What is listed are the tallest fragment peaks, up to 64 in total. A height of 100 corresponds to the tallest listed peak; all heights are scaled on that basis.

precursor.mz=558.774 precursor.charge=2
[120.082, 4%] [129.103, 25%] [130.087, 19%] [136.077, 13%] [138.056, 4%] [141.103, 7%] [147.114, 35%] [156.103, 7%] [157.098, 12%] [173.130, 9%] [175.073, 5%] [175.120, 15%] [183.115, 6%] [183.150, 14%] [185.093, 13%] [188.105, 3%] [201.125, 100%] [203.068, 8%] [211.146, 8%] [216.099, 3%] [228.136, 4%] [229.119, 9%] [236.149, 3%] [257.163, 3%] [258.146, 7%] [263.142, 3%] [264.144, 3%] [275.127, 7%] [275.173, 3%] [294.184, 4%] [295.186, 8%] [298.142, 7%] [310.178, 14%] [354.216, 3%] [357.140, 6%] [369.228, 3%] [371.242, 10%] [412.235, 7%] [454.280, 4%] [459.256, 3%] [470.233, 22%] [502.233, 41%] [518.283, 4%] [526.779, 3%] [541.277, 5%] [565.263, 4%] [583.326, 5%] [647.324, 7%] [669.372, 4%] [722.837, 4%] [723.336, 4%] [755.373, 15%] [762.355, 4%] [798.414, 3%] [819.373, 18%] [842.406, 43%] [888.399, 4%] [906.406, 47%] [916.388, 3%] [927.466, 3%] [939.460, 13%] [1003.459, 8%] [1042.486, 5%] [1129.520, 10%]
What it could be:
1. LPSGDEM(ox)PVR, 0.99
Molecular formula: C46H77N13O17S
Bonds covered: 8 of 9
Order not fixed by the main ion series: P8-V9
Identified fragments:
[120.082, 4%][?] [129.103, 25%][?] [130.087, 19%][?] [136.077, 13%][?] [138.056, 4%][?] [141.103, 7%][?] [147.114, 35%][?] [156.103, 7%][?] [157.098, 12%][?] [173.130, 9%][?] [175.073, 5%][?] [175.120, 15%][y1] [183.115, 6%][?] [183.150, 14%][a2] [185.093, 13%][?] [188.105, 3%][?] [201.125, 100%][?] [203.068, 8%][?] [211.146, 8%][b2] [216.099, 3%][?] [228.136, 4%][?] [229.119, 9%][?] [236.149, 3%][?] [257.163, 3%][y2-NH3] [258.146, 7%][?] [263.142, 3%][?] [264.144, 3%][?] [275.127, 7%][?] [275.173, 3%][?] [294.184, 4%][?] [295.186, 8%][?] [298.142, 7%][?] [310.178, 14%][?] [354.216, 3%][y3-NH3] [357.140, 6%][int PSGD] [369.228, 3%][?] [371.242, 10%][y3] [412.235, 7%][?] [454.280, 4%][y4-CH4SO] [459.256, 3%][?] [470.233, 22%][b5] [502.233, 41%][y9 2+] [518.283, 4%][y4] [526.779, 3%][parent-CH4SO 2+] [541.277, 5%][?] [565.263, 4%][?] [583.326, 5%][y5-CH4SO] [647.324, 7%][y5] [669.372, 4%][?] [722.837, 4%][?] [723.336, 4%][?] [755.373, 15%][y7-CH4SO] [762.355, 4%][y6] [798.414, 3%][?] [819.373, 18%][y7] [842.406, 43%][y8-CH4SO] [888.399, 4%][y8-H2O] [906.406, 47%][y8] [916.388, 3%][?] [927.466, 3%][?] [939.460, 13%][y9-CH4SO] [1003.459, 8%][y9] [1042.486, 5%][?] [1129.520, 10%][?]

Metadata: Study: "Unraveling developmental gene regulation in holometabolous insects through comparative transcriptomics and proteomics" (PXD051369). Species sampled: Bombyx mori. Experimental condition: material: whole animal; time: egg, freshly laid (white); stage: egg. Digest: trypsin. Instrument used: Orbitrap Exploris 480. Fragmentation used: HCD.